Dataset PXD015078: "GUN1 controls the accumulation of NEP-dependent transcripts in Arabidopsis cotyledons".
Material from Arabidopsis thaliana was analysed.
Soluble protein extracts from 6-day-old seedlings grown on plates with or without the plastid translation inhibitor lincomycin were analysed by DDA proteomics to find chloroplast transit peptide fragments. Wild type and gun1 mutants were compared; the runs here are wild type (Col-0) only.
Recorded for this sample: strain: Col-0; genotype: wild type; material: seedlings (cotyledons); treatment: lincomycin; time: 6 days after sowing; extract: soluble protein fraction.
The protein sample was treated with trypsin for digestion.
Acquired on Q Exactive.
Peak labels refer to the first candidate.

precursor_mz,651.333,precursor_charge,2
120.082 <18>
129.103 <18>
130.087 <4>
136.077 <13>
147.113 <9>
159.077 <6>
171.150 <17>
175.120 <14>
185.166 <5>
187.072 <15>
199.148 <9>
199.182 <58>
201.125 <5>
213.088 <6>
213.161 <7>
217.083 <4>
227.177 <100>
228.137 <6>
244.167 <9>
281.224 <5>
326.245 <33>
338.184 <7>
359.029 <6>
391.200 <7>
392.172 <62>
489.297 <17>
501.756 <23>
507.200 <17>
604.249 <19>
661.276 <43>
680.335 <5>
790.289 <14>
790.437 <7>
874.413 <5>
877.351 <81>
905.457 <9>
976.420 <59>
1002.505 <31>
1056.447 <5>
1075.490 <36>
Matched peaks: y1 175.120, y3 392.172, y4 507.200, y5 604.249, y6 661.276, y8 877.351, y9 976.420, y10 1075.490, b2 227.177, b3 326.245, a2 199.182, EG-28 internal 159.077, LV-28 internal 185.166, EG internal 187.072, PN[Deamidated] internal 213.088, LV internal 213.161, SE internal 217.083
Interpretation: LLVVSEGPN[Deamidated]GC[Carbamidomethyl]R
Reliability: 99%
PTMs: deamidation on N9 and carbamidomethylation on C11
Cleavages seen: 8 of 11
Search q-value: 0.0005
Protein: Probable fructokinase-7 (At5g51830, Q9FLH8)
Position in protein: 245-256
Protein's organism: Arabidopsis thaliana
Precursor neutral mass: 1300.651 Da
Order not shown by the fragments: S5-E6, G10-C11